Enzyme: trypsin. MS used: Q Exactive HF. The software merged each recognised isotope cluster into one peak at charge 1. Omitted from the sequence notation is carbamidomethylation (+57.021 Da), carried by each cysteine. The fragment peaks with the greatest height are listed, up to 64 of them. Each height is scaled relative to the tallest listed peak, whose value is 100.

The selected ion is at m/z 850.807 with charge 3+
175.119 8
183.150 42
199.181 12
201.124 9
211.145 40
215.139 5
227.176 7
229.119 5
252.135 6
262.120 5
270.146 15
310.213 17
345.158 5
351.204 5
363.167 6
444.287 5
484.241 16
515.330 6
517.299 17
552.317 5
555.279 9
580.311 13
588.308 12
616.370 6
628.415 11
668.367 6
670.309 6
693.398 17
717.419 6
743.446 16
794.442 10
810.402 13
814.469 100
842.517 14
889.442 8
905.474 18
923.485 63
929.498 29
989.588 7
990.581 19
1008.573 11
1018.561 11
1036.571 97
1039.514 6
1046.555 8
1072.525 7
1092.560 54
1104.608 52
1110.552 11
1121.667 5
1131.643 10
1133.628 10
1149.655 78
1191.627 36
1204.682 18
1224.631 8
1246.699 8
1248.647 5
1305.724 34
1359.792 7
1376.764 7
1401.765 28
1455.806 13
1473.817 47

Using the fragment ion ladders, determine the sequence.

The precursor's neutral mass is 2549.399 Da, given m/z 850.807 and charge 3+.

Take water plus a proton (19.018) as the start and read the y series from the C-terminus:
y(n) 517.299: +498.281 = a gap that this step does not resolve
y(n) 616.370: +99.071 = V
y(n) 717.419: +101.049 = T
y(n) 814.469: +97.050 = P
y(n) 929.498: +115.029 = D
y(n) 1092.560: +163.062 = Y
y(n) 1191.627: +99.067 = V
y(n) 1401.765: +210.138 = a gap that fits L/I + P (order open)
End of the y ladder to MH+: 1148.64 = a gap that this step does not resolve

b series, N-terminal end first, starting from the mass of a proton (1.007):
b2 227.176: +226.169 = tentatively L/I + L/I
b(n) 580.311: +353.135 = a gap that this step does not resolve
b(n) 693.398: +113.087 = L/I
b(n) 794.442: +101.044 = T
b(n) 923.485: +129.043 = E
b(n) 1036.571: +113.086 = L/I
b(n) 1149.655: +113.084 = L/I
b(n) 1246.699: +97.044 = P
b(n) 1359.792: +113.093 = L/I

These singly charged ions give only part of the sequence: [226.169][353.135]LTELLPLVYDPTV[498.281]. Mass does not tell L from I, so L stands for either.

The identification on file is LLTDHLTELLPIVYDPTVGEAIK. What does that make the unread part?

LL accounts for the 226.169 gap (calc. 226.168).
TDH accounts for the 353.135 gap (calc. 353.134).
GEAIK accounts for the 498.281 gap (calc. 498.280).
The peptide's calculated mass is 2549.399 Da.

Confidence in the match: firm
Peak annotations: 517.299 -> y5+, 616.370 -> y6+, 717.419 -> y7+, 814.469 -> y8+, 929.498 -> y9+, 1092.560 -> y10+, 1191.627 -> y11+, 1401.765 -> y13+, 227.176 -> b2+, 580.311 -> b5+, 693.398 -> b6+, 794.442 -> b7+, 923.485 -> b8+, 1036.571 -> b9+, 1149.655 -> b10+, 1246.699 -> b11+, 1359.792 -> b12+, 310.213 -> b3-H2O+, 905.474 -> b8-H2O+, 1018.561 -> b9-H2O+, 1131.643 -> b10-H2O+, 199.181 -> a2+, 552.317 -> a5+, 1008.573 -> a9+, 1121.667 -> a10+, 183.150 -> internal LP-CO, 201.124 -> internal TV, 211.145 -> internal LP, 215.139 -> internal LT, 484.241 -> internal PTVGE, 555.279 -> internal PTVGEA, 588.308 -> internal PIVYD